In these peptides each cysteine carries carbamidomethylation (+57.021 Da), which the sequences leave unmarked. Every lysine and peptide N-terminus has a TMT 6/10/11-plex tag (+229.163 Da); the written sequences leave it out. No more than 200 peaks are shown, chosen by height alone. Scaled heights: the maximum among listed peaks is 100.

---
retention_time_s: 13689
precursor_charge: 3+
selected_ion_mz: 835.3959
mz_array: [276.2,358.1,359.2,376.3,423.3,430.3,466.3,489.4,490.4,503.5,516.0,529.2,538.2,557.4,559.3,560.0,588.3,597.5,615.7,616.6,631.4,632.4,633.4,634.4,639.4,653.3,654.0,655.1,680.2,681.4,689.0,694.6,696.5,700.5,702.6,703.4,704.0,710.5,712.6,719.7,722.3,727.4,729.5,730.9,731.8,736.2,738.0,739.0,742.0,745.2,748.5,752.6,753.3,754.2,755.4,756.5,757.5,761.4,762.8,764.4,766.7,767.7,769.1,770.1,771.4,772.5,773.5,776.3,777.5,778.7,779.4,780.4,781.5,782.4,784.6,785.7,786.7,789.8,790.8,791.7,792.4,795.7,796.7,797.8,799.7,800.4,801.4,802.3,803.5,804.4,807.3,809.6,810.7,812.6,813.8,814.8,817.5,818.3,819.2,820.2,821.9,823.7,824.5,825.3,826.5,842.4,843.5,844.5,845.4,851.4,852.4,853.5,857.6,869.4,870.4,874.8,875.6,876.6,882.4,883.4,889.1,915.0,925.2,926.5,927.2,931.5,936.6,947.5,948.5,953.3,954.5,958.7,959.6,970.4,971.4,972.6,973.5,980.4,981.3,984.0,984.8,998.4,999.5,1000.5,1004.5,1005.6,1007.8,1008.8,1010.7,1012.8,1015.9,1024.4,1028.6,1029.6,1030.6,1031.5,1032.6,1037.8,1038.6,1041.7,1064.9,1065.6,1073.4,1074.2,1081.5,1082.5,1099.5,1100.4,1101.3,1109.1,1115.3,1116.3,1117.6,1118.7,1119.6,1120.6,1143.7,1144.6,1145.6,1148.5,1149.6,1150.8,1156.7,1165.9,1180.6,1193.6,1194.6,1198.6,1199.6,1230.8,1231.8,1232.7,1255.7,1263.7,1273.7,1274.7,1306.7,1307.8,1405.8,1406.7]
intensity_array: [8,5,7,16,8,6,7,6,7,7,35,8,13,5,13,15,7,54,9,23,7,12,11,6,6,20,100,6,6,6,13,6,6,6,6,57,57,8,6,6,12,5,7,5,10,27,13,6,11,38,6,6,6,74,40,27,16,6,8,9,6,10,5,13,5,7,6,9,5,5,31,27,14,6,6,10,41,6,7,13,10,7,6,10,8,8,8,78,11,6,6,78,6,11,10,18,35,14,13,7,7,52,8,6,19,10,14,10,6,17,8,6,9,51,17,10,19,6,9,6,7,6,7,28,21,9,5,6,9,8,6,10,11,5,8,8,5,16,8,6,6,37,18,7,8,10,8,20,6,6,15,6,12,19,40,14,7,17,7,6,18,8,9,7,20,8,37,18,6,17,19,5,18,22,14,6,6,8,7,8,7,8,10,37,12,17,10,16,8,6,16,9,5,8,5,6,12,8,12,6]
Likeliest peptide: NNVDQMVYIVTEDTDDFTR (prob. 0.99)
Modifications: only the fixed ones
Elemental formula: C104[13C]4H167N26[15N]O39S
Mass error: -3.2 ppm
Backbone bonds with an ion: 13 of 18
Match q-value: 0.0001
From protein: Phospholipid scramblase (Plscr4, A0ABK0M2G4)
Residues: 176-194
Species: Rattus norvegicus
Residues the ladder does not order: N1-V3, D4-M6, D13-T14
What each peak is:
ion	m/z
b9 2+	654.0
b12-H2O 2+	809.6
b11 2+	754.2
b10 2+	703.4
b8 2+	597.5
y7	869.4
b7	1030.6
b11-H2O 2+	745.2
y9	1099.5
y8	998.4
b18 2+	1165.9
b7 2+	516.0
b14 2+	926.5
y18 2+ or y9-H2O	1081.5
y5	653.3
b17 2+	1115.3
y9 isotope	1100.4
y8 isotope	999.5
y7-H2O	851.4
y7 isotope	870.4
b8	1193.6
y10	1198.6
y8-H2O	980.4
b7 isotope	1031.5
y4	538.2
y12 2+	738.0
b10	1405.8
b9	1306.7
b8 isotope	1194.6
b18-H2O 2+	1156.7
b6	931.5
b9 isotope	1307.8
y10 isotope	1199.6
y2	276.2
y8-H2O isotope	981.3
y3	423.3
b10 isotope	1406.7
a2	430.3
b3	557.4

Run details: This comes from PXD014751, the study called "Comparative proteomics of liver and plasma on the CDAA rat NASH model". The sample was obtained from Rattus norvegicus. Conditions of this sample: strain: Han Wistar (RjHan:WI); time: 12 weeks on diet; diet: CDAA and CSAA animals mixed in one TMT plex. Enzymatic digestion was performed using trypsin. Run on Orbitrap Fusion Lumos, fragmented with CID. The fragment scans are low resolution (about ±0.5 m/z).